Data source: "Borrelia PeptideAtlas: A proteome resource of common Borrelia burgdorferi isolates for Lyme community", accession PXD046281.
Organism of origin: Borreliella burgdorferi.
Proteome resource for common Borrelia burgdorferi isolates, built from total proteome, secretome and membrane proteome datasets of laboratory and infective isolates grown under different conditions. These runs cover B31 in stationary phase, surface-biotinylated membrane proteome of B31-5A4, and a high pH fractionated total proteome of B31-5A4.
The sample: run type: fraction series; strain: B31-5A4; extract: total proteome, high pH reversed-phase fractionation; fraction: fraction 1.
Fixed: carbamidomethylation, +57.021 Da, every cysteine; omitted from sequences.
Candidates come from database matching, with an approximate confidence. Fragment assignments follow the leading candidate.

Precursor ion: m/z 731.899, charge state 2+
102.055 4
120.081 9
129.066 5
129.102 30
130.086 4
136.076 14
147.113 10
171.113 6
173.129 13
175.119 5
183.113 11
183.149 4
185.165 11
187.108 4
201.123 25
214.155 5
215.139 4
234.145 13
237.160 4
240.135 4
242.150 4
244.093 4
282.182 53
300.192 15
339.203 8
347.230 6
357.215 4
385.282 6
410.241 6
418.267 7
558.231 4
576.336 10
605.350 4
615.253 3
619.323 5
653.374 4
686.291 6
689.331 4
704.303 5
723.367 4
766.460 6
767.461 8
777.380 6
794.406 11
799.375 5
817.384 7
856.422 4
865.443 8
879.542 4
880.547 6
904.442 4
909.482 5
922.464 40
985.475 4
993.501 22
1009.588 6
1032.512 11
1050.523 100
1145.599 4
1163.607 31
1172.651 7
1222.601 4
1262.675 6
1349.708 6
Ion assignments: no ion series assigned
Candidate: none found
Neutral mass: 1461.783 Da